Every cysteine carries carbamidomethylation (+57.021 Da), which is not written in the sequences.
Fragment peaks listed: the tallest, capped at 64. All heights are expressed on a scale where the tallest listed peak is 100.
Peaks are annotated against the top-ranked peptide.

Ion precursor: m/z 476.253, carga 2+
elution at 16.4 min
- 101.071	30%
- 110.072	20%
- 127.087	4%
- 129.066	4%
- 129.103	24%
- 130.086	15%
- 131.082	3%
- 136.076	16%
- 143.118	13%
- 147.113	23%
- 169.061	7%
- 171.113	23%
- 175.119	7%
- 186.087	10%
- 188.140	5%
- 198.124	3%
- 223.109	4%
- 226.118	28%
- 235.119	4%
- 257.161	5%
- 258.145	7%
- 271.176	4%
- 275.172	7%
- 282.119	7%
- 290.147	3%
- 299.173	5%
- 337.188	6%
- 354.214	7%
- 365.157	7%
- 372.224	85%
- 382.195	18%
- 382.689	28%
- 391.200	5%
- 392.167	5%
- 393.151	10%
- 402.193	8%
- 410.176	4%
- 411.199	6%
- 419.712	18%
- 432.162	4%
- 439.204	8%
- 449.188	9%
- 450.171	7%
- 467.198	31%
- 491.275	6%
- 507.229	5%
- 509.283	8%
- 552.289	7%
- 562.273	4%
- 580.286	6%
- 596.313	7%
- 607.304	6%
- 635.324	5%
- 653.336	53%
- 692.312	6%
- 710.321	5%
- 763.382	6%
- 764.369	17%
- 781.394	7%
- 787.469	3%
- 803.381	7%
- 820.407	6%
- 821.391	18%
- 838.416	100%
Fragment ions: 147.11 = y1 +K | 275.17 = y2 +Q | 372.22 = y3 +P | 509.28 = y4 +H | 596.31 = y5 +S | 653.34 = y6 +G | 781.39 = y7 +Q | 391.20 = y7^2 | 838.42 = y8 +G | 419.71 = y8^2 | 171.11 = b2 +IG | 299.17 = b3 +Q | 580.29 = b6 +GSH | 129.10 = y1-H2O | 130.09 = y1-NH3 | 257.16 = y2-H2O | 258.15 = y2-NH3 | 354.21 = y3-H2O | 491.28 = y4-H2O | 290.15 = y5-NH3^2 | 635.32 = y6-H2O | 763.38 = y7-H2O | 764.37 = y7-NH3 | 382.20 = y7-H2O^2 | 382.69 = y7-NH3^2 | 820.41 = y8-H2O | 821.39 = y8-NH3 | 411.20 = y8-NH3^2 | 562.27 = b6-H2O | 143.12 = a2 | 271.18 = a3 | 552.29 = a6 | 186.09 = internal GQ | 198.12 = internal PQ-CO | 226.12 = internal PQ | 235.12 = internal HP | 282.12 = internal GSH | 410.18 = internal QGSH | 101.07 = immonium Q | 110.07 = immonium H
Assignment: IGQGSHPQK - almost certain
Elemental formula: C40H66N14O13 | Intensity explained: 78% | From protein: Filamin-B (FLNB, O75369) | Residues: 736-744 | Protein's organism: Homo sapiens | Observed mass: 950.491 Da

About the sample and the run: The sample was taken from Homo sapiens. Conditions of this sample: material: liver tissue; method: LC-MS/MS, Q Exactive HF. Peptide fragmentation: HCD.